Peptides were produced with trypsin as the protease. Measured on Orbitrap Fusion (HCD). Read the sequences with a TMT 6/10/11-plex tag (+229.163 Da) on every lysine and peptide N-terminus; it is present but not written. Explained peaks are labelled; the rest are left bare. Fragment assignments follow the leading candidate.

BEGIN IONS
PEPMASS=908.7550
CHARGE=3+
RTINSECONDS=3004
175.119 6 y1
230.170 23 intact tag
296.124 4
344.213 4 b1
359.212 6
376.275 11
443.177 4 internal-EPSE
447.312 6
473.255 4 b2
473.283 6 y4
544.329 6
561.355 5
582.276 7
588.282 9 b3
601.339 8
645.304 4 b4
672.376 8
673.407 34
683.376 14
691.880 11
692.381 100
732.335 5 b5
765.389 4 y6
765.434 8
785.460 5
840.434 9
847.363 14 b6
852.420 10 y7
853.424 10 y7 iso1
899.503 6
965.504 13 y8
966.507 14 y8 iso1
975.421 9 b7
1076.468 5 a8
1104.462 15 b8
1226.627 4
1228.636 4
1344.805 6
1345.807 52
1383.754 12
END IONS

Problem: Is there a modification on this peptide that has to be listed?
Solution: The answer is no.

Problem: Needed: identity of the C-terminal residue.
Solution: Arginine (R).

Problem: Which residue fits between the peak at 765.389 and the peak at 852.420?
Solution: Observed difference: 87.031. Matching residue: serine (S). Residue mass: 87.032.

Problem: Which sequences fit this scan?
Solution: NEDGSDQEPSEENVLSYEAVQR (prob. 0.99)

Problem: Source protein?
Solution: Discs large 1, isoform T (dlg1, M9PJI4), residues 726 to 747.

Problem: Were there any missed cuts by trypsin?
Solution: None present.

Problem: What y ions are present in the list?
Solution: y1, y4, y6, y7 and y8.